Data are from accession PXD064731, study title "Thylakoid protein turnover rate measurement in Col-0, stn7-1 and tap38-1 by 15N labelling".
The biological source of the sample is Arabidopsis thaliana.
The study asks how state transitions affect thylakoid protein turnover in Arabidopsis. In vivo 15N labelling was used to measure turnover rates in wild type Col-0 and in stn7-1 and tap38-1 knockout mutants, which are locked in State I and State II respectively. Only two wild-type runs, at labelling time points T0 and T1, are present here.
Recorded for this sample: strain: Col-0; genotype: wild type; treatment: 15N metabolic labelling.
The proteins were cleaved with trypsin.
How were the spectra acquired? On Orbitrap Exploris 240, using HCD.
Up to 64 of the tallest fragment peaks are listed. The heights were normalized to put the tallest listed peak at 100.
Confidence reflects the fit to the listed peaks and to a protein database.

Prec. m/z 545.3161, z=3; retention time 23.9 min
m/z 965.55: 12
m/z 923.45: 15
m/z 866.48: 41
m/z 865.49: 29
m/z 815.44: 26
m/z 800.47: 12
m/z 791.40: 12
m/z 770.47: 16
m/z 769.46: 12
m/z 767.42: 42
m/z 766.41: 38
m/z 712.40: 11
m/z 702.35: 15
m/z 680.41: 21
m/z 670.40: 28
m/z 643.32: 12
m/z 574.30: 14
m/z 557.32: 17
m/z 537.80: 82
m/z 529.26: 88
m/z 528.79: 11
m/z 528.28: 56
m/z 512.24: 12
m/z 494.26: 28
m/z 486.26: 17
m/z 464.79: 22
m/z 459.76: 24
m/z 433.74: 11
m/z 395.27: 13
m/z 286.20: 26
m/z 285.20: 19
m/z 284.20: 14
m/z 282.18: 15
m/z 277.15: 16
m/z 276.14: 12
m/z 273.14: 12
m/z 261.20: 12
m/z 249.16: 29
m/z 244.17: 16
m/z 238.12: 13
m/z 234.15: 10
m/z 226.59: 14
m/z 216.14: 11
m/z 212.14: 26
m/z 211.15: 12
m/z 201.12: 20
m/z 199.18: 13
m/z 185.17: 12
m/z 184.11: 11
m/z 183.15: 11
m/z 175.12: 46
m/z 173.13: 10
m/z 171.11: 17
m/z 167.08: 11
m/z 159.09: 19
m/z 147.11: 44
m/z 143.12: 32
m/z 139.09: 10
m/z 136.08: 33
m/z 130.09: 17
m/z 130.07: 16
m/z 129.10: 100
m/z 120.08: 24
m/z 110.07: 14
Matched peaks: y1 +K 147.11 | y2 +S 234.15 | y4 +PY 494.26 | y7 +GSK 766.41 | y8 +V 865.49 | b2 +M[Oxidation]K 276.14 | b5 +PLA 557.32 | b6 +L 670.40 | b7 +V 769.46 | y1-18 129.10 | y1-17 130.09 | y2-18 216.14 | b2-64 212.14 | Y immonium 136.08
ID: M[Oxidation]KPLALVVGSKPYSK
Match confidence: 99%
Residues whose order the peaks leave open: M1-K2, P3-A5, G9-K11, P12-Y13